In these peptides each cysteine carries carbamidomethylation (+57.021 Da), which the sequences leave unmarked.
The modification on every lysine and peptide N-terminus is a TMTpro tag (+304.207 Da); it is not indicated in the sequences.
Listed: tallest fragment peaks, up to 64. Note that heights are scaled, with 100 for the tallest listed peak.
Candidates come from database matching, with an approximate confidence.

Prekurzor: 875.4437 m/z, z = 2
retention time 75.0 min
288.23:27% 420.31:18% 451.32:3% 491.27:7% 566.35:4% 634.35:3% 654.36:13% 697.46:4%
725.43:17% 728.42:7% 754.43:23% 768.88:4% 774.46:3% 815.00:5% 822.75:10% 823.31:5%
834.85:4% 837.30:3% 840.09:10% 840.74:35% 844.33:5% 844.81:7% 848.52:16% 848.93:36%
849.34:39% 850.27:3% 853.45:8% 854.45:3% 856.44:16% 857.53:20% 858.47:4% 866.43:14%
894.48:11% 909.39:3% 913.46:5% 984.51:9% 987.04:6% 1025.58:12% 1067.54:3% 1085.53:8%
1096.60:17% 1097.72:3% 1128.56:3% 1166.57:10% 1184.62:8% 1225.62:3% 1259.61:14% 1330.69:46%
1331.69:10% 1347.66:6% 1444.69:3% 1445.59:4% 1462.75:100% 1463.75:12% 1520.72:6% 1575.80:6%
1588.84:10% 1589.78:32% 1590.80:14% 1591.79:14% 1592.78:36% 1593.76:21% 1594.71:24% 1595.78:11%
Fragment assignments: 288.23: y2 | 566.35: y4 | 894.48: y8 | 1025.58: y9 | 1096.60: y10 | 1259.61: y11 | 1330.69: y12 | 420.31: b1 | 491.27: b2 | 654.36: b3 | 725.43: b4 | 856.44: b5 | 913.46: b6 | 984.51: b7 | 1085.53: b8 | 1184.62: b9 | 1347.66: b10 | 1462.75: b11 | 1575.80: b12 | 1067.54: b8-H2O | 1166.57: b9-H2O | 1444.69: b11-H2O | 697.46: a4 | 866.43: prec-H2O²⁺ | 1097.72: y10 M+1 | 1331.69: y12 M+1 | 1463.75: b11 M+1
ID: DAYAMGATVYDLR
Reliability: 99%
Molecular formula: C71[13C]7H121N17[15N]2O24S; Backbone bonds with an ion: 12 of 12; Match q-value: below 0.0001; Order not fixed by the main ion series: none

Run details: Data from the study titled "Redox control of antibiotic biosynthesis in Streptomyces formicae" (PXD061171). Material from Streptomyces formicae was analysed. Sample conditions: material: whole-cell biomass; medium: SFM agar; time: 5 days growth. The digestion used trypsin. Note that the data were acquired on Orbitrap Eclipse with CID fragmentation. Fragment tolerance: 0.5 m/z.